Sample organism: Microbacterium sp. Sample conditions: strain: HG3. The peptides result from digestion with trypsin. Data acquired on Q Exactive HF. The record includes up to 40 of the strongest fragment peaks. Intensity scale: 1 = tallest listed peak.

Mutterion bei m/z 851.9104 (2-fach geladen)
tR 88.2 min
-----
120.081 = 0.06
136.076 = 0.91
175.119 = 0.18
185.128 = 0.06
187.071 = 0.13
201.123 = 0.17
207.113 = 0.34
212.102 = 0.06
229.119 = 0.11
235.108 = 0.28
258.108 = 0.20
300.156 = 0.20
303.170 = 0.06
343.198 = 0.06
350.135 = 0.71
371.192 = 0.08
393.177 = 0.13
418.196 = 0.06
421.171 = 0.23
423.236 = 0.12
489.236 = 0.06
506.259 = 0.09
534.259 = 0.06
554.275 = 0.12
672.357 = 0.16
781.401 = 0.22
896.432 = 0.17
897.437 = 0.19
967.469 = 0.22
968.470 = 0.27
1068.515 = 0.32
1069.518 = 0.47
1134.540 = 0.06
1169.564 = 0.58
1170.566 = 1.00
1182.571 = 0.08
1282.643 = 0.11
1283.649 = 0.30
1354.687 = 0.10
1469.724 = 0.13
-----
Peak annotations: {"immonium F": 120.08, "immonium Y": 136.08, "y1": 175.12, "int AL": 185.13, "int AD": 187.07, "a2": 207.11, "b2": 235.11, "int ADA": 258.11, "int DAL": 300.16, "b3": 350.14, "int ADAL": 371.19, "a4": 393.18, "b4": 421.17, "y3": 423.24, "a5": 506.26, "b5": 534.26, "y4": 554.28, "y6": 781.40, "y7": 896.43, "y8": 967.47, "y8 13C": 968.47, "y9": 1068.52, "y10": 1169.56, "y11": 1282.64}
Candidate: YADALTTADNIMTFR [very strong]
Modified residues: none | Intensity explained: 65% | Order not fixed by the main ion series: Y1-A2, N10-I11, T13-F14